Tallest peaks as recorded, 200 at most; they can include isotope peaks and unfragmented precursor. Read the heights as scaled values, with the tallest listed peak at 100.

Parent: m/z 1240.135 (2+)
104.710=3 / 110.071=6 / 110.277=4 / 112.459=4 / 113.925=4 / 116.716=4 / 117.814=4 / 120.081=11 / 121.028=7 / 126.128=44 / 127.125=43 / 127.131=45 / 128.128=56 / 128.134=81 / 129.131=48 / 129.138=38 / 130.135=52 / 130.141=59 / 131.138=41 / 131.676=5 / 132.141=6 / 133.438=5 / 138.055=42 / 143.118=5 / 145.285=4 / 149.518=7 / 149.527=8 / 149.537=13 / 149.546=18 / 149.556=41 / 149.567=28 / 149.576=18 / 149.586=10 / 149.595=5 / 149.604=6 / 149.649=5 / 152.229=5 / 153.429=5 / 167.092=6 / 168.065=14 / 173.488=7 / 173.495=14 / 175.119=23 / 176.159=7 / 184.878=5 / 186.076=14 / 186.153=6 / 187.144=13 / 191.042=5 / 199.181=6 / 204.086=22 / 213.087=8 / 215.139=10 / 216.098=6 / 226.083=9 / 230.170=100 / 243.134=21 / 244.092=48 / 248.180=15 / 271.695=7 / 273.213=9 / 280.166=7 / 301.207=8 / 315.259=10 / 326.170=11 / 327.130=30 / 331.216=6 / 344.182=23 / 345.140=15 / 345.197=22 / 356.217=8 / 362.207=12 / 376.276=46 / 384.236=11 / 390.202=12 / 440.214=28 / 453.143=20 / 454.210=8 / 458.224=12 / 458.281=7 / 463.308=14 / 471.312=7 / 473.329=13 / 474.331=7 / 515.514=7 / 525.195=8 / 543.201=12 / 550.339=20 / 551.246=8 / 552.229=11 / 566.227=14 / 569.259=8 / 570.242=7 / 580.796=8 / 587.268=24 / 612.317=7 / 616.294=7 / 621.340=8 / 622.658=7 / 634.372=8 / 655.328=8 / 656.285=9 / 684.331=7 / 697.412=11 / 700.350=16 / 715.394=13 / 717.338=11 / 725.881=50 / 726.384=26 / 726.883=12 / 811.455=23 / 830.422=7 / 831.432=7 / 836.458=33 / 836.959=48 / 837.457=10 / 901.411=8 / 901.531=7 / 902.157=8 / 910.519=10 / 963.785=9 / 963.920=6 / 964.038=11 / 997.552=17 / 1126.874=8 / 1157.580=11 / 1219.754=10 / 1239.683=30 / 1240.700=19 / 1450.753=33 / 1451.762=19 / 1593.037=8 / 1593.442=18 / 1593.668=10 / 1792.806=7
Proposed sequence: NETLELLSEPPVC[Carbamidomethyl]SVNFSSK[TMT6plex]
Confidence in the match: 0.99
Molecular formula: C105[13C]4H176N25[15N]O37S | Monoisotopic mass: 2478.2515 Da | Explained intensity: 53% | Precursor neutral mass: 2478.255 Da
Annotated peaks: Imm-F 120.081, reporter 126.128, reporter 127.125, reporter 127.131, reporter 128.128, reporter 128.134, reporter 129.131, reporter 129.138, reporter 130.135, reporter 130.141, reporter 131.138, reporter isotope 132.141, a2 216.098, b2-H2O 226.083, intact tag 230.170, b2 244.092, ETL-H2O internal 326.170, b3-H2O 327.130, ETL internal 344.182, b3 345.140, LEL internal 356.217, y1 376.276, b4-H2O 440.214, PPVC[Carbamidomethyl] internal 454.210, b4 458.224, y2 463.308, y3 550.339, b5-H2O 569.259, b5-NH3 570.242, b5 587.268, y4 697.412, b6 700.350, y11++ 725.881, y11++ isotope 726.384, y11++ 2nd isotope 726.883, y5 811.455, y6 910.519, y7 997.552, y8 1157.580, y11 1450.753, y11 isotope 1451.762

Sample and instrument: The sample derives from Sus scrofa domesticus. Cleavage enzyme: trypsin. Mass spectrometer Orbitrap Fusion, fragmentation HCD.